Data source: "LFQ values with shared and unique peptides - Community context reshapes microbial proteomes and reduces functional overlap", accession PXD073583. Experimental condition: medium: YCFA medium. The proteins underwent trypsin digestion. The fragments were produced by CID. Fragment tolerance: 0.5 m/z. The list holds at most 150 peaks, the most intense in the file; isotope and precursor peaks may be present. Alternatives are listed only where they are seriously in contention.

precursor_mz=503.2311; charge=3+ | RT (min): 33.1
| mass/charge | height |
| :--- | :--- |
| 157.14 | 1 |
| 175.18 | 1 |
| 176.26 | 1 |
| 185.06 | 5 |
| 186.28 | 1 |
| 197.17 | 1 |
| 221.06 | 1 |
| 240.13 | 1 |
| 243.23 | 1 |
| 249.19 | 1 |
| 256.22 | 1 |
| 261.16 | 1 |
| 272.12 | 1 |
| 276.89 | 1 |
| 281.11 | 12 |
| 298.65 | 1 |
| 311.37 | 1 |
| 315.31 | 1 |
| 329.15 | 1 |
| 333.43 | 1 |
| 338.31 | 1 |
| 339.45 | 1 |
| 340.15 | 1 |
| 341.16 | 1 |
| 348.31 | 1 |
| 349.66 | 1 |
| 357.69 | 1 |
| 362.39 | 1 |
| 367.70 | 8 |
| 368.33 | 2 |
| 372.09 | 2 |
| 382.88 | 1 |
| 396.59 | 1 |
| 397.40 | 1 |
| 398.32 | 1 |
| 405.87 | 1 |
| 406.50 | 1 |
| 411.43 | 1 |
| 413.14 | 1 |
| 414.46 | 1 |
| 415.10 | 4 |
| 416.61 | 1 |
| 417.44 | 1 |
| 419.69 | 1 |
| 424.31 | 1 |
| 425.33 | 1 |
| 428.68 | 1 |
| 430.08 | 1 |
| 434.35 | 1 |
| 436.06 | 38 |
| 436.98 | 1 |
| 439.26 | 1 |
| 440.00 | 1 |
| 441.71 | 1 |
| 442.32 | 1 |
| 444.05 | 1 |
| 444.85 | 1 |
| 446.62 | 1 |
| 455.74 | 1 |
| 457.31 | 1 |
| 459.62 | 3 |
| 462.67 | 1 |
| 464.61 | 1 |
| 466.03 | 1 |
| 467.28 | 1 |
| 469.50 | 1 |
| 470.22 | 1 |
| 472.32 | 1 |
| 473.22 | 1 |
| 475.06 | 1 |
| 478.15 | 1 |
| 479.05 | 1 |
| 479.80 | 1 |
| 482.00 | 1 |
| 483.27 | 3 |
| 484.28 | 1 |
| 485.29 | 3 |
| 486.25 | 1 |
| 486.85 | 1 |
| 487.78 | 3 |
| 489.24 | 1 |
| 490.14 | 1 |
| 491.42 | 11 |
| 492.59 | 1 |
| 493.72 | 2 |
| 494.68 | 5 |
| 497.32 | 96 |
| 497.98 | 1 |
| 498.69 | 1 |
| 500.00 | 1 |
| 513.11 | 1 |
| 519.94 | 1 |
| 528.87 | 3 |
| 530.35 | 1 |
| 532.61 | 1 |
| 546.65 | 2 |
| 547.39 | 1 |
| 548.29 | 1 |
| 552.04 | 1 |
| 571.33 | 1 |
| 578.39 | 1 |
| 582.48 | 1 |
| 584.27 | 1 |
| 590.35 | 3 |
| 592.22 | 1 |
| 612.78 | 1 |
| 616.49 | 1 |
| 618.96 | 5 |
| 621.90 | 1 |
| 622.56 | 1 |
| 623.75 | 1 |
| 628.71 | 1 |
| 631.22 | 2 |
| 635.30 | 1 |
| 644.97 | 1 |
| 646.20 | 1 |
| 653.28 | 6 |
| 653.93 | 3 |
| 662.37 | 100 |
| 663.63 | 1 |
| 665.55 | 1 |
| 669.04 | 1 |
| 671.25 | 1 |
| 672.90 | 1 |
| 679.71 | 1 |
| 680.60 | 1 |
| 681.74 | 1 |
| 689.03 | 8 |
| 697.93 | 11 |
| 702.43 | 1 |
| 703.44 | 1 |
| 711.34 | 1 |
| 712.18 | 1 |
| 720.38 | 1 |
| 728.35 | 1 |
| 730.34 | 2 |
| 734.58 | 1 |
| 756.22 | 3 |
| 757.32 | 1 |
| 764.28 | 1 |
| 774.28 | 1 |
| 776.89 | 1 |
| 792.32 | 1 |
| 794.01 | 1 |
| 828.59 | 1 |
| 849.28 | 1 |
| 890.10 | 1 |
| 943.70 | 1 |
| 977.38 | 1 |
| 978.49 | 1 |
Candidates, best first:
1) IASGSN(deam)GADYHWTK | 0.95
Elemental formula: C66H94N18O23; Share of listed intensity explained: 71%; Protein's organism: Butyrivibrio fibrisolvens
Peak labels: 367.70 y5^2, 590.35 y10^2, 618.96 y11^2, 662.37 y12^2, 697.93 y13^2, 185.06 b2, 653.28 y12-H2O^2, 436.06 y12-H2O^3, 689.03 y13-H2O^2, 756.22 b9-H2O, 528.87 b11-H2O^2, 497.32 precursor-H2O^3, 757.32 b9-H2O+i